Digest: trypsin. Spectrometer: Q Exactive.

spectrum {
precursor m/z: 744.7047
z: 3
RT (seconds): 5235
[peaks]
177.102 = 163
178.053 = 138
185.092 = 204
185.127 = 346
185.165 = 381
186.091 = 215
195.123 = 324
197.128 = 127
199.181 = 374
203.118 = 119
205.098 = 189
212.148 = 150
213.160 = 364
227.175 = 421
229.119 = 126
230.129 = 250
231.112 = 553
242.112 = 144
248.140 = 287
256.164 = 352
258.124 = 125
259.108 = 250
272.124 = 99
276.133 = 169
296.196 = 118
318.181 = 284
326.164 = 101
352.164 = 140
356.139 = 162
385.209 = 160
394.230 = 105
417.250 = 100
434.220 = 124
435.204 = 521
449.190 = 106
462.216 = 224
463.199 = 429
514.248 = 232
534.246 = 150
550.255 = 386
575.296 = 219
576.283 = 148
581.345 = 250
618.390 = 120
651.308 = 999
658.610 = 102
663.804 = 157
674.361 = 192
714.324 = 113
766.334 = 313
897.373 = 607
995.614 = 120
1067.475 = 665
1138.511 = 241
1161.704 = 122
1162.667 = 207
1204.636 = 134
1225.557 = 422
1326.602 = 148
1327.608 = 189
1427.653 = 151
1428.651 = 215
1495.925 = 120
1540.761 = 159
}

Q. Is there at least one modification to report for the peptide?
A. Reportable modification: yes; a heavy SILAC label on R20.

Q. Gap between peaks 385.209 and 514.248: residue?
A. The observed gap, 129.039, agrees with the residue mass of glutamate (E), 129.043.

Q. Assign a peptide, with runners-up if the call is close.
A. {"QFGFIVLTTSAGIMDHEEAR[Label:13C(6)15N(4)]": "99%"}

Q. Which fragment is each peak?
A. [(651.308, "y5"), (1067.475, "y9"), (897.373, "y7"), (463.199, "b4-NH3"), (1225.557, "y11"), (185.165, "internal IV-CO"), (213.160, "internal IV"), (256.164, "y2"), (185.127, "y1"), (766.334, "y6"), (248.140, "a2"), (318.181, "internal GFI"), (259.108, "b2-NH3"), (1138.511, "y10"), (514.248, "y4"), (462.216, "b4-H2O"), (575.296, "b5-H2O"), (1428.651, "y13 isotope"), (674.361, "b6-H2O"), (205.098, "internal FG"), (1327.608, "y12 isotope"), (276.133, "b2"), (177.102, "internal FG-CO"), (385.209, "y3"), (663.804, "y12^2+"), (1427.653, "y13"), (534.246, "y9^2+"), (576.283, "b5-NH3"), (1326.602, "y12"), (352.164, "internal FGF"), (1204.636, "b12-H2O"), (258.124, "b2-H2O"), (714.324, "y13^2+"), (449.190, "y7^2+"), (417.250, "internal GFIV")]